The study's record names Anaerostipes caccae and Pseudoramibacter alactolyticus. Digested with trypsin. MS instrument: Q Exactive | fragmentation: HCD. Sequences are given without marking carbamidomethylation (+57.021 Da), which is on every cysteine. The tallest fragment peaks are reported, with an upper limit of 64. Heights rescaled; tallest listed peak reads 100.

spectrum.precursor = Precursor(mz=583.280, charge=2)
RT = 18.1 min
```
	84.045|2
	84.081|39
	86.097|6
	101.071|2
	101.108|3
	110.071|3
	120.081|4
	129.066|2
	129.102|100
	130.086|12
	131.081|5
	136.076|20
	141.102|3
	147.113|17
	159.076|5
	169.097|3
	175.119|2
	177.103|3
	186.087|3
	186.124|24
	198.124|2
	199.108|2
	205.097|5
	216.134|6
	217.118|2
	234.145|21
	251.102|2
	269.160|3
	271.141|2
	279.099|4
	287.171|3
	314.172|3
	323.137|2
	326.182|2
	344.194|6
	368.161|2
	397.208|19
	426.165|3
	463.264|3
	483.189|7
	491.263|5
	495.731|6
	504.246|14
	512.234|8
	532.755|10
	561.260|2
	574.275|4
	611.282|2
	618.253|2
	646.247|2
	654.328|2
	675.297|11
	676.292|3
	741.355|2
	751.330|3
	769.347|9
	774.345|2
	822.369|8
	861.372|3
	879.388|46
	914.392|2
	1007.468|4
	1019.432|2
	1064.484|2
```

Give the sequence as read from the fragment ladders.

With m/z 583.280 and charge 2+, the precursor has a neutral mass of 1164.545 Da.

Reading from the C-terminal end, the y series starts at water plus a proton (19.018):
y1 147.113: +128.095 = K
y2 234.145: +87.032 = S
y3 397.208: +163.063 = Y
y4 512.234: +115.026 = D
y5 675.297: +163.063 = Y
y6 822.369: +147.072 = F
y7 879.388: +57.019 = G
MH+ - last y ion: 286.16 = an unread stretch

b series, reading in from the N-terminus, initial value a proton (1.007):
b2 159.076: +158.069 = tentatively A + S, or G + T, order unknown
b3 287.171: +128.095 = K
b4 344.194: +57.023 = G
b5 491.263: +147.069 = F
b6 654.328: +163.065 = Y
b7 769.347: +115.019 = D
How far from the last b ion to MH+ minus water? 378.20 = an unread stretch

These steps get as far as (158.069 Da)KGFYDYSK, leaving the gaps open.

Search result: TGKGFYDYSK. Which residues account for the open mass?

TG accounts for the 158.069 gap (calc. 158.069).
Total: 1164.545 Da calculated, 1164.545 Da from the precursor.

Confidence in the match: 0.99
Ion assignments: K-NH3 immonium = 84.081, K immonium = 101.108, F immonium = 120.081, y1-H2O = 129.102, y1-NH3 = 130.086, a2 = 131.081, Y immonium = 136.076, y1 = 147.113, b2 = 159.076, int. GF-CO = 177.103, int. GK = 186.124, int. GF = 205.097, y2-H2O = 216.134, y2-NH3 = 217.118, y2 = 234.145, int. YS = 251.102, b3-H2O = 269.160, int. YD = 279.099, b3 = 287.171, b4-H2O = 326.182, b4 = 344.194, int. GFY = 368.161, y3 = 397.208, int. FYD = 426.165, a5 = 463.264, int. GFYD = 483.189, b5 = 491.263, y8-NH3++ = 495.731, y8++ = 504.246, y4 = 512.234, y9++ = 532.755, p-H2O++ = 574.275, b6 = 654.328, y5 = 675.297, a7 = 741.355, b7 = 769.347, y6 = 822.369, y7-H2O = 861.372, y7 = 879.388, b8-H2O = 914.392